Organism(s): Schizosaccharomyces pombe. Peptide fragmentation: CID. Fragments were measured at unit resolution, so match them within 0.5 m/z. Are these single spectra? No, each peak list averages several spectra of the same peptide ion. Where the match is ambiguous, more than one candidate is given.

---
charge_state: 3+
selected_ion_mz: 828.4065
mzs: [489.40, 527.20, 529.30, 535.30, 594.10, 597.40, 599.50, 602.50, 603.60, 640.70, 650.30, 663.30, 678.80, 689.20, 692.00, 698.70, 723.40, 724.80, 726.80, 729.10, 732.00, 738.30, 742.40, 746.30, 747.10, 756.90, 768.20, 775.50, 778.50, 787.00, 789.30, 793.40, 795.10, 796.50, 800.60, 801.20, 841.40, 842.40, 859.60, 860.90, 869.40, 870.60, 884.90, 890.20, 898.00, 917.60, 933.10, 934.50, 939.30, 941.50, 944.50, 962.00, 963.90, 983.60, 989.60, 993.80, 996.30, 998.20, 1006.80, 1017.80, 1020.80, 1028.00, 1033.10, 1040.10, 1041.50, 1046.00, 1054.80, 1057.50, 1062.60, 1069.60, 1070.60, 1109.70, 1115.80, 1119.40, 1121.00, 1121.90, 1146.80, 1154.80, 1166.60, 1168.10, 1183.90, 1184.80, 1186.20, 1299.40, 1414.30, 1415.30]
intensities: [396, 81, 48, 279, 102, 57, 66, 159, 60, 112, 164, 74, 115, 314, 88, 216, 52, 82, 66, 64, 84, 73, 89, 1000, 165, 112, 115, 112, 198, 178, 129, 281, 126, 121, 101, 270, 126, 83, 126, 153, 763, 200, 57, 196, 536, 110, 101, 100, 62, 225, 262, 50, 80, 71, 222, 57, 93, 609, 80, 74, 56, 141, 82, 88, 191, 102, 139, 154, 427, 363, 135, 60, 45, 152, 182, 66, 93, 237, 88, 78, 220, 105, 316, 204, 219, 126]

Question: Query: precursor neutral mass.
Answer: 2482.198 Da, from (m/z − 1.00728) × 3.

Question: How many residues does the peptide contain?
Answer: It has 22 residues.

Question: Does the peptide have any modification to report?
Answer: Negative.

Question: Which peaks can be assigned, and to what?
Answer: 489.40 y4, 689.20 y6 +SL, 746.30 y7 +G, 1069.60 y10 +PLI, 535.30 y10^2, 1057.50 b9, 529.30 b9^2, 1186.20 b10 +E, 1299.40 b11 +L, 650.30 b11^2, 869.40 b15^2, 898.00 b16^2 +G, 941.50 b17^2 +S, 998.20 b18^2 +L, 1062.60 b19^2 +E, 1119.40 b20^2 +N, 1154.80 b21^2 +A, 841.40 y8-H2O, 842.40 y8-H2O isotope, 1070.60 y10 isotope

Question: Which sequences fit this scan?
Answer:
* HDANYDDIIELDPLIGSLENAR - 0.99

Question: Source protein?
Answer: tRNA ligase 1 (trl1, Q10313), residues 531 to 552.

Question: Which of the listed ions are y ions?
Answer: y4, y6, y7 and y10.

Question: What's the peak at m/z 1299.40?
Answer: Assignment for m/z 1299.40: b11, i.e. the first 11 residues (HDANYDDIIEL), charge 1+.